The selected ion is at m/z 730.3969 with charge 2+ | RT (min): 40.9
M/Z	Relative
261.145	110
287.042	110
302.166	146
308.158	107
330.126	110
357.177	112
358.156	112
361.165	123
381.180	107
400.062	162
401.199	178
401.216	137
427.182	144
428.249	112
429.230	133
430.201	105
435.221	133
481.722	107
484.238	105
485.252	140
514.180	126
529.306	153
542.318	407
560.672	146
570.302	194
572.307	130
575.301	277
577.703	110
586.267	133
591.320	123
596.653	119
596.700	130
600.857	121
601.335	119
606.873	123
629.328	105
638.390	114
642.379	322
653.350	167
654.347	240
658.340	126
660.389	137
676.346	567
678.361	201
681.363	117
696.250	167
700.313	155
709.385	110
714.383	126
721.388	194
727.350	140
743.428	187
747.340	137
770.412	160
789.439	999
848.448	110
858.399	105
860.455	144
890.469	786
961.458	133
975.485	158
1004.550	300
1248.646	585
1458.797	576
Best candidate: VLDELTLTKADLE, 0.90
Chemical formula: C64H110N14O24
Bonds covered: 5 of 12
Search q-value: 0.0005
From protein: Keratin, type I cytoskeletal 10 (KRT10, P13645)
Organism: Homo sapiens
Peptide ends: one end was not made by the enzyme
Fragment assignments:
- y2, 261.145
- y3-H2O, 358.156
- internal-KADL, 428.249
- y5, 575.301
- b11-H2O 2+, 591.320
- b6-H2O, 653.350
- y6-H2O, 658.340
- y6, 676.346
- parent-H2O 2+, 721.388
- y7, 789.439
- y8, 890.469

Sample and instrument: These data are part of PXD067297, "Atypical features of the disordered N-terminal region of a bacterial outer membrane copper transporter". The sample under study is from Caulobacter vibrioides NA1000. Cleaved with trypsin. Mass spectrometer used: timsTOF Pro.